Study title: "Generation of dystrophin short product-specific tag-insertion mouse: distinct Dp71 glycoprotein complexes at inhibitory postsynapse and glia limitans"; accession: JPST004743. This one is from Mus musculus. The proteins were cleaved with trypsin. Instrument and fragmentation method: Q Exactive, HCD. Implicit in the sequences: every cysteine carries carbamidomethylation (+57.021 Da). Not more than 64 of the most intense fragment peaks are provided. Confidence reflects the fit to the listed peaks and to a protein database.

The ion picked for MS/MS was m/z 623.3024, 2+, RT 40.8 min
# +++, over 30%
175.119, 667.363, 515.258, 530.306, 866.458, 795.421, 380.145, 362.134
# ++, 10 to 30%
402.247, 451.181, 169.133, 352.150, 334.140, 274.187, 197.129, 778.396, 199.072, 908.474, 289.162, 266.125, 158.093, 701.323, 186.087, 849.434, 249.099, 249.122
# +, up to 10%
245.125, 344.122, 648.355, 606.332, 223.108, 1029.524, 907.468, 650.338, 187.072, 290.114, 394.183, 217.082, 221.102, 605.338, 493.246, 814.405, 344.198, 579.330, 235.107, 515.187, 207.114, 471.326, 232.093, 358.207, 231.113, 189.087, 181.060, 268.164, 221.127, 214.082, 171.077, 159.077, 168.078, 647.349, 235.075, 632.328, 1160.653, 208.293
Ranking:
1. [Formyl]-TSYAQHQQVR: 0.90
Molecular formula: C52H80N18O18
Calculated monoisotopic mass: 1244.5898 Da
Matched intensity: 64%
Stretches of unproven order: T1-S2
Fragment annotation:
y1-NH3 158.09
y1 175.12
a2 189.09
b2-H2O 199.07
YA-CO internal 207.11
b2 217.08
YA internal 235.11
QH internal 266.13
y2 274.19
a3 352.15
b3-H2O 362.13
b3 380.15
QHQ internal 394.18
y3 402.25
b4 451.18
y4 530.31
y5-NH3 650.34
y5 667.36
y6-NH3 778.40
y6 795.42
y7-NH3 849.43
y7 866.46
y8 1029.52